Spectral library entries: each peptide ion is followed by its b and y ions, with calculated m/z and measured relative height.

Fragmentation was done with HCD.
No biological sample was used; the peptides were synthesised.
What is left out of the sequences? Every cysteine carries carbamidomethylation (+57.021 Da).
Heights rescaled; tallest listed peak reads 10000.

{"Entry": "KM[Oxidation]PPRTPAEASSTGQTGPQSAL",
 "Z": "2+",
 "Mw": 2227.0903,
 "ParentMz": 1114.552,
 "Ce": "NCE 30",
 "mass_to_charge": [276.138,515.282,572.304,626.344,673.352,727.392,778.380,801.410,828.904,857.415,858.432,895.482,905.941,959.479,969.971,976.987,1013.487,1024.524,1049.005,1050.505,1095.562],
 "intensity": [2729,4712,2783,356,2074,696,573,299,743,1105,664,416,618,794,2455,10000,1814,940,2583,447,561],
 "ion": ["b2+","y5+","y6+","b5+","y7+","b6+","b15++","y8+","b16++","b17++","y9+","b8+","b18++","y10+","b19++","y20++","b20++","b9+","b21++","y21++","b10+"]}

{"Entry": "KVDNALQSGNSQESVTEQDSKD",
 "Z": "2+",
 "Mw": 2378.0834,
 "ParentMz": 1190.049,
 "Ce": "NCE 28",
 "mass_to_charge": [262.140,343.198,349.172,464.199,528.278,592.257,641.362,721.300,769.420,822.348,856.452,913.474,921.416,1008.448,1027.517,1114.549,1123.530,1137.491,1242.607,1265.549,1352.581,1371.650,1523.646,1557.750,1610.678,1738.736,1787.841],
 "intensity": [2404,4280,8735,5005,2527,4771,5938,4194,6807,10000,3083,1060,2678,5938,1991,1843,1938,2235,2092,1165,2002,3379,2339,3804,4666,1494,1097],
 "ion": ["y2+","b3+","y3+","y4+","b5+","y5+","b6+","y6+","b7+","y7+","b8+","b9+","y8+","y9+","b10+","b11+","b21++","y10+","b12+","y11+","y12+","b13+","y14+","b15+","y15+","y16+","b17+"]}

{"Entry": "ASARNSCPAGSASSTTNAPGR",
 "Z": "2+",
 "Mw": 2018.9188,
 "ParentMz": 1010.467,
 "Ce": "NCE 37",
 "mass_to_charge": [159.076,175.119,329.193,386.215,400.230,514.273,587.290,747.320,961.470,972.432,1048.502,1105.523,1217.533,1273.613,1304.565,1433.644,1520.676,1620.703,1634.719,1691.740],
 "intensity": [946,2367,5835,1976,2800,1283,981,3413,1665,1220,1245,3132,1279,10000,1572,1377,1010,1500,2031,1559],
 "ion": ["b2+","y1+","y3+","b4+","y4+","y5+","b6+","b7+","y10+","b10+","y11+","y12+","b13+","y14+","b14+","y15+","y16+","b17+","y17+","b18+"]}

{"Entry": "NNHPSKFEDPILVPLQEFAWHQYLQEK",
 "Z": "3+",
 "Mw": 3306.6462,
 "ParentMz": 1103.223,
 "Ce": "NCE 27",
 "mass_to_charge": [147.113,366.152,404.214,473.243,517.298,583.765,640.307,675.336,696.849,746.383,808.420,908.954,945.479,958.489,1069.470,1131.558,1202.595,1315.668,1392.691,1478.706,1491.759,1816.902],
 "intensity": [1829,10000,1447,1203,2162,1373,4766,1191,7812,5942,2394,7915,4990,2649,5415,2737,2396,1985,1492,1812,6714,5718],
 "ion": ["y1+","b3+","y3+","y7++","y4+","b10++","b11++","y10++","b12++","b13++","y6+","y14++","y7+","y15++","b9+","y8+","y9+","y21++","b12+","y11+","b13+","y14+"]}

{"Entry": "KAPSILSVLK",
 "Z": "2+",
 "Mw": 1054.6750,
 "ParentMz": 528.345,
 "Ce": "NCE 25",
 "mass_to_charge": [147.113,200.139,249.158,260.197,297.192,359.265,384.224,428.779,446.297,455.292,464.297,497.308,559.381,610.392,672.465,697.424,759.497,796.493,856.550,909.577,927.587],
 "intensity": [1309,3447,73,768,89,84,72,8320,526,190,989,126,509,116,282,125,481,921,10000,1295,3464],
 "ion": ["y1+","b2+","b5++","y2+","b3+","y3+","b4+","y8++","y4+","b9++","y9++","b5+","y5+","b6+","y6+","b7+","y7+","b8+","y8+","b9+","y9+"]}

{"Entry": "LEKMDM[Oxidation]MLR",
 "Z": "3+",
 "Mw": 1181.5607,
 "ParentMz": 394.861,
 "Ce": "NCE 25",
 "mass_to_charge": [175.119,243.134,251.638,288.203,309.152,419.243,470.724,535.246,566.279,617.296,681.306,812.346],
 "intensity": [3345,1694,422,2483,461,3799,8755,10000,1461,1903,3350,4895],
 "ion": ["y1+","b2+","b4++","y2+","b5++","y3+","y7++","y8++","y4+","b5+","y5+","y6+"]}

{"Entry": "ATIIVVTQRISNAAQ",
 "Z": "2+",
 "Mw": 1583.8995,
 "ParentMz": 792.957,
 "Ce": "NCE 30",
 "mass_to_charge": [147.076,173.092,218.114,286.176,289.151,399.260,498.329,684.404,759.411,887.469,982.604,988.517,1087.585,1095.688,1182.720,1186.654,1296.763,1299.738,1367.801,1438.838],
 "intensity": [10000,793,3745,2871,985,4143,2256,1338,1362,1802,1686,6650,8086,1924,2095,7896,1840,1697,1603,2345],
 "ion": ["y1+","b2+","y2+","b3+","y3+","b4+","b5+","b13++","y7+","y8+","b9+","y9+","y10+","b10+","b11+","y11+","b12+","y12+","b13+","b14+"]}

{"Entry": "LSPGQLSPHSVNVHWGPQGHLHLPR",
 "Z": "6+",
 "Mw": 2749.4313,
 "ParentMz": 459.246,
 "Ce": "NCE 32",
 "mass_to_charge": [175.119,193.132,201.123,261.661,272.172,318.203,352.202,385.256,386.732,415.243,433.235,478.922,483.256,522.315,527.799,549.959,556.310,582.982,611.992,635.399,641.327,649.349,657.678,690.029,717.879,756.735,772.458,824.434,829.479,873.969,917.484,917.485,957.538,986.014,1054.590,1111.612,1297.691],
 "intensity": [2230,373,5181,3655,10000,1471,396,4436,1576,2346,300,1748,1387,8438,3284,629,8350,519,2023,3701,1210,6396,2771,1654,2123,292,807,761,2064,624,1327,1327,397,356,571,1273,473],
 "ion": ["y1+","y3++","b2+","y4++","y2+","y5++","y9+++","y3+","y6++","y7++","y11+++","y12+++","b5+","y4+","y9++","y14+++","y10++","y15+++","y16+++","y5+","b18+++","y11++","y17+++","y18+++","y12++","y20+++","y6+","y14++","y7+","y15++","b9+","y16++","y8+","y17++","y9+","y10+","y11+"]}